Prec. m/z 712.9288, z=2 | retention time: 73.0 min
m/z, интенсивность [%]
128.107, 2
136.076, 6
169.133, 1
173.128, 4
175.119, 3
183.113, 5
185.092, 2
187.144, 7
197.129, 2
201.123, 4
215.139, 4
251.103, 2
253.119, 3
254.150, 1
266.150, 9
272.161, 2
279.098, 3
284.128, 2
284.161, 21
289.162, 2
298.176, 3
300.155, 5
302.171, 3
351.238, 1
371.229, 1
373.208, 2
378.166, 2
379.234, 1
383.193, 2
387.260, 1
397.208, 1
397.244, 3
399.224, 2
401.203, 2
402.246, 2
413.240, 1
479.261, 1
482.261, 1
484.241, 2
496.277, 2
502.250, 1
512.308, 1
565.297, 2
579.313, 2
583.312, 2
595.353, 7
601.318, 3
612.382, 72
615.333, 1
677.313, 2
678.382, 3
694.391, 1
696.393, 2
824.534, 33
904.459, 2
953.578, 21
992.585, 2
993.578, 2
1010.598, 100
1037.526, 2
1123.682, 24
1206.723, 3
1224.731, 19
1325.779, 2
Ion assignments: internal-VP-CO = 169.133, a2+ = 173.128, y1+ = 175.119, b2-H2O+ = 183.113, internal-TL-CO = 187.144, internal-VP = 197.129, b2+ = 201.123, internal-TL = 215.139, internal-TLG-H2O = 254.150, internal-TLG = 272.161, b3-H2O+ = 284.161, y2+ = 289.162, internal-LGE = 300.155, b3+ = 302.171, internal-TTLG = 373.208, b4-H2O+ = 397.244, internal-GELV = 399.224, internal-TLGE = 401.203, y3+ = 402.246, internal-LGEL = 413.240, b6-H2O+ = 583.312, y5-NH3+ = 595.353, b6+ = 601.318, y5+ = 612.382, b7-H2O+ = 696.393, y7+ = 824.534, y8+ = 953.578, y9-H2O+ = 992.585, y9-NH3+ = 993.578, y9+ = 1010.598, y10+ = 1123.682, y11-H2O+ = 1206.723, y11+ = 1224.731, y12+ = 1325.779
Peptide call: VTTLGELVPLLNR
Certainty: near certain, 99%
Chemical formula: C64H113N17O19
Share of listed intensity explained: 85%
Residues whose order the peaks leave open: L7-V8, P9-L10

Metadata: Protein digestion was performed with trypsin. MS used: Orbitrap Exploris 480.